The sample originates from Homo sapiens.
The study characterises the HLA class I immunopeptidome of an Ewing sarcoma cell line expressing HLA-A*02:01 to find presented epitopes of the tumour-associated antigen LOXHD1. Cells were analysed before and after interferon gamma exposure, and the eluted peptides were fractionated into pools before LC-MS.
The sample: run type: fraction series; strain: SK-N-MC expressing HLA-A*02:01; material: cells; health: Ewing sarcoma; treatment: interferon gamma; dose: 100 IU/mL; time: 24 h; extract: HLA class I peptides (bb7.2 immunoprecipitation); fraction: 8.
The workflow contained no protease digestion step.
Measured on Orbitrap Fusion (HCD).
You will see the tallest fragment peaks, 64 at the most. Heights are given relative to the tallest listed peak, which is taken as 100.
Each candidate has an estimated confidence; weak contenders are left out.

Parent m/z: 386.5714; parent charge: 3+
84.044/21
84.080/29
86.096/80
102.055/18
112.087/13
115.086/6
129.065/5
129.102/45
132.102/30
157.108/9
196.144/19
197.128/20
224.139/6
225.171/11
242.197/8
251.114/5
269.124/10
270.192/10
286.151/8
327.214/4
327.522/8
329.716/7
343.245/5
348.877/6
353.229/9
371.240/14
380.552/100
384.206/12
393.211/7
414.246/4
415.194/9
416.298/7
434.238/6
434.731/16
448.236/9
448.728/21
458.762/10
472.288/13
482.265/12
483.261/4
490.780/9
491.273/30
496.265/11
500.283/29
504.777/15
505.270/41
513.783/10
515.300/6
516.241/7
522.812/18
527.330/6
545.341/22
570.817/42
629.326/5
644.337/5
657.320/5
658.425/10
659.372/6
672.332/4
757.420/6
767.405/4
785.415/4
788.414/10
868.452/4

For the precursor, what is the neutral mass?
By the relation M = (m/z − 1.00728) × 3, M is 1156.692 Da.

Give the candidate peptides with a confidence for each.
* RLTELERKL (confident)

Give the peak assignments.
84.04 = E-H2O immonium, 84.08 = K-NH3 immonium, 86.10 = L/I immonium, 102.06 = E immonium, 112.09 = R-NH3 immonium, 132.10 = y1, 242.20 = a2, 270.19 = b2, 329.72 = y5++, 343.25 = a3, 353.23 = b3-H2O, 371.24 = b3, 414.25 = int(ERK), 416.30 = y3, 472.29 = a4, 483.26 = b4-NH3, 500.28 = b4, 527.33 = y4-H2O, 545.34 = y4, 658.43 = y5